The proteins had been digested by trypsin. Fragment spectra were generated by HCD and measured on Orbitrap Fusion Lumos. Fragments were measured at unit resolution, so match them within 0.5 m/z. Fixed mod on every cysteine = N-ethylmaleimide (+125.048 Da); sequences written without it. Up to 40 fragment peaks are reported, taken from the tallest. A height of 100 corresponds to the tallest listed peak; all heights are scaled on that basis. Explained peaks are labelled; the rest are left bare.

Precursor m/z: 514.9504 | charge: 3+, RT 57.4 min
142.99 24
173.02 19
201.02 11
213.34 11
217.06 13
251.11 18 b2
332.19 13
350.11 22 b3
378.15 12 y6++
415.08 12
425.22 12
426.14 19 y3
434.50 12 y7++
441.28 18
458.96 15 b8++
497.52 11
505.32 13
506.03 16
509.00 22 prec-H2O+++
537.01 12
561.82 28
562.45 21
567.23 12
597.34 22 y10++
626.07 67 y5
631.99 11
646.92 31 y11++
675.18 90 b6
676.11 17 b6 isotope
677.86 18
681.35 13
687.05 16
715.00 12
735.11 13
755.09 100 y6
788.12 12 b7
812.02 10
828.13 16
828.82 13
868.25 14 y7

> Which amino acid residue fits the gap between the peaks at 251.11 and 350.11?
The gap comes to 99.00. The residue that fits is valine (V), residue mass 99.07.

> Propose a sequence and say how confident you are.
{"HIVPDIIESINHR": "99%"}

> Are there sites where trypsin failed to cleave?
No.

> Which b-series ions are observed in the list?
b2, b3, b6, b7 and b8.

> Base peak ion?
m/z 755.09 represents y6, namely the last 6 residues (ESINHR), charge 1+.